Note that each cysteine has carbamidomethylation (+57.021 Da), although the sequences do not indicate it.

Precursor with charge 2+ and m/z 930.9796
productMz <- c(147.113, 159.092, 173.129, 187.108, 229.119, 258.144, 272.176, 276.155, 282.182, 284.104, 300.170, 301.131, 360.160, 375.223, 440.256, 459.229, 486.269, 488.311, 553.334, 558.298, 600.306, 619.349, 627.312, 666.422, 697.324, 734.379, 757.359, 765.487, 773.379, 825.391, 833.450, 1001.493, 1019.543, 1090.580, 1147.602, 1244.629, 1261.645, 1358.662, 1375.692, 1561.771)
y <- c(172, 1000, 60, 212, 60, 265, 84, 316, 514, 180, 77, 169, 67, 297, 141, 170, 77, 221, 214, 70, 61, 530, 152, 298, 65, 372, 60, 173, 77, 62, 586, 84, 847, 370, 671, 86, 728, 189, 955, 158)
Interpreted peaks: {"147.113": "y(1)", "159.092": "imm(W)", "187.108": "b(2)", "229.119": "internal VE", "258.144": "y(2)-H2O", "272.176": "internal LW-CO", "276.155": "y(2)", "282.182": "b(3)-H2O", "300.170": "internal LW", "301.131": "internal WN", "360.160": "internal DML", "375.223": "y(3)", "459.229": "internal VDML", "486.269": "b(4)", "488.311": "y(4)", "600.306": "b(5)", "619.349": "y(5)", "697.324": "b(6)-NH3", "734.379": "y(6)", "825.391": "b(8)-NH3", "833.450": "y(7)", "1019.543": "y(9)", "1090.580": "y(10)", "1147.602": "y(11)", "1244.629": "y(12)-NH3", "1261.645": "y(12)", "1358.662": "y(13)-NH3", "1375.692": "y(13)", "1561.771": "y(14)"}
Matches:
1. VSLWNNGASVVDMLVEK (99%)
Theoretical neutral mass: 1859.9451 Da
Matched intensity: 86%
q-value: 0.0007
From protein: Maternal protein tudor-like isoform X1 (LOC113498000, A0A7E5VZE7)
Species: Trichoplusia ni

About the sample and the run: Species in the dataset: Spodoptera frugiperda and Trichoplusia ni. Sample conditions: strain: High Five; material: cells; extract: tryptic peptides, high pH reversed-phase prefractionated; method: MaxQuant Andromeda peak list, HCD FTMS. Enzyme used for proteolysis: trypsin. The peak lists were processed by MaxQuant, which moves fragments of known charge to their 1+ m/z.